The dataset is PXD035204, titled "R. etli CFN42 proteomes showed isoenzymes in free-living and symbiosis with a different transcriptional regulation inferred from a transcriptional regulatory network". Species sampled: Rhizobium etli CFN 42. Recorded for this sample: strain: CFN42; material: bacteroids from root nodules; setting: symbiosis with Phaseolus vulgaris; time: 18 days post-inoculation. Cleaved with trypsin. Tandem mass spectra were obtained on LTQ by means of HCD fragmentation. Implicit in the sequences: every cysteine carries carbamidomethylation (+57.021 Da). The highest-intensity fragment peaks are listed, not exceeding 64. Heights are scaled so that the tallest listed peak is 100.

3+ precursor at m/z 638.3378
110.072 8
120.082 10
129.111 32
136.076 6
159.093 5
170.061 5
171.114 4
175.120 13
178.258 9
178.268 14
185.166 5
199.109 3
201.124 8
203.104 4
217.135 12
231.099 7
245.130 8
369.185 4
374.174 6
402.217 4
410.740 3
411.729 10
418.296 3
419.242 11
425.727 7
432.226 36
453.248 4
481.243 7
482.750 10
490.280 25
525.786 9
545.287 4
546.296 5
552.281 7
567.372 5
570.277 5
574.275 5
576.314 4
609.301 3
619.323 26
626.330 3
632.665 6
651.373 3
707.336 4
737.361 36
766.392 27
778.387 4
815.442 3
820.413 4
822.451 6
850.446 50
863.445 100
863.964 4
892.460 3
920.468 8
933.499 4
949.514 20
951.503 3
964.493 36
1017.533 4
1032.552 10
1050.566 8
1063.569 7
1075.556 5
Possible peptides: {"TELHAGQLVTPFEAPFR": "99%"}
Calculated mass: 1911.9843 Da
Intensity explained: 76%
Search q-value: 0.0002
Source protein: Acetylpolyamine aminohydrolase protein (aphA, Q2KDL0)
Position in protein: 16-32
Neutral mass: 1911.992 Da
Order not fixed by the main ion series: T1-E2, L3-H4, P15-F16
Assigned peaks:
H immonium: 110.07
F immonium: 120.08
internal-TP-28: 171.11
y1: 175.12
internal-TP: 199.11
internal-VT: 201.12
a2: 203.10
internal-PF-28: 217.14
b2: 231.10
internal-PF: 245.13
b7^2: 369.19
internal-PFE: 374.17
y3-17: 402.22
y3: 419.24
b8^2: 425.73
y7^2: 432.23
a4: 453.25
b4: 481.24
y8^2: 482.75
y4: 490.28
b10^2: 525.79
b5: 552.28
b6: 609.30
y5: 619.32
p-17^3: 632.67
b7: 737.36
y6: 766.39
a8: 822.45
b8: 850.45
y7: 863.45
b9: 949.51
y8: 964.49
b10-18: 1032.55
b10: 1050.57
y9: 1063.57